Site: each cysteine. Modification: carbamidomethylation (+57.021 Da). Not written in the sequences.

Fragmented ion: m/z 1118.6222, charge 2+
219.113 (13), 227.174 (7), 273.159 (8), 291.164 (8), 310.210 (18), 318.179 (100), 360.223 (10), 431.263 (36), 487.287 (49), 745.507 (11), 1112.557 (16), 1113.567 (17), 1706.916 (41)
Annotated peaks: 219.11 b2+; 273.16 y3-H2O+; 291.16 y3+; 310.21 LVP internal; 318.18 b3+; 431.26 b4+; 487.29 y5+; 1112.56 y10+; 1113.57 y10+ isotope; 1706.92 y16+
Match: AFVLVPLAEIAPNWIDPVSGK, probability 90%
Mods: none
Elemental formula: C107H166N24O28
Calculated mass: 2235.2303 Da
Intensity explained: 91%
Bond coverage: 7 of 20
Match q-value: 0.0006
Observed mass: 2235.230 Da

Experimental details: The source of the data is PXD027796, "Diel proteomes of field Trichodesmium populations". Field populations of the nitrogen-fixing cyanobacterium Trichodesmium were sampled over a diel cycle in the subtropical Atlantic to follow day-night oscillations of the proteome. Colonies were collected in biological triplicate at several time points, and the study asks how photosynthesis and nitrogen fixation can occur together during the day. Recorded for this sample: organism: Trichodesmium; material: colonies of mixed morphology; setting: open ocean surface, subtropical Atlantic; extract: SDS protein extract, tryptic digest. Protease used: trypsin. Instrument for these spectra: Q Exactive HF.